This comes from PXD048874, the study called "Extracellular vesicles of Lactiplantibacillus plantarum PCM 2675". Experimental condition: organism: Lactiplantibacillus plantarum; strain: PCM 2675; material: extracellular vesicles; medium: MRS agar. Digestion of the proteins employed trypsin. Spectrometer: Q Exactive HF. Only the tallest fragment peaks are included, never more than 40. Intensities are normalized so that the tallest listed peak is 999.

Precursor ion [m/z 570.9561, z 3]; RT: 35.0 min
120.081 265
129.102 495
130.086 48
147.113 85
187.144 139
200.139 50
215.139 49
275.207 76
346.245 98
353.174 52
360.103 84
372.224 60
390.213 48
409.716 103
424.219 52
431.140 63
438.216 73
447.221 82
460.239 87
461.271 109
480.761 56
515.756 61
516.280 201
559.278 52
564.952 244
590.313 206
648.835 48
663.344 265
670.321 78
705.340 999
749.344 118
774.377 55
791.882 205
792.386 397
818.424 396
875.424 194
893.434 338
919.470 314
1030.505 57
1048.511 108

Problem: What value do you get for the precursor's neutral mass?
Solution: 1709.846 Da, the result of (m/z minus 1.00728) times 3.

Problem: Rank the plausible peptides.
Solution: KSGVSGFETIDEDAKK, probability 0.99

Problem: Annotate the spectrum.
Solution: 705.340 = y(6), 129.102 = y(1)-H2O, 792.386 = b(8), 818.424 = y(7), 893.434 = b(9), 919.470 = y(8), 120.081 = imm. F, 663.344 = b(7), 564.952 = precursor-H2O+++, 590.313 = y(5), 791.882 = y(15)++, 516.280 = b(6), 875.424 = b(9)-H2O, 187.144 = internal TI-CO, 461.271 = y(4), 1048.511 = y(9), 409.716 = y(7)++, 346.245 = y(3), 460.239 = y(8)++, 147.113 = y(1), 360.103 = internal DED, 447.221 = b(9)++, 670.321 = y(12)++, 275.207 = y(2), 438.216 = b(9)-H2O++, 431.140 = internal DEDA, 515.756 = y(9)-H2O++, 372.224 = b(4), 1030.505 = y(9)-H2O, 774.377 = b(8)-H2O, 353.174 = y(6)++, 200.139 = internal AK, 215.139 = internal TI, 130.086 = y(1)-NH3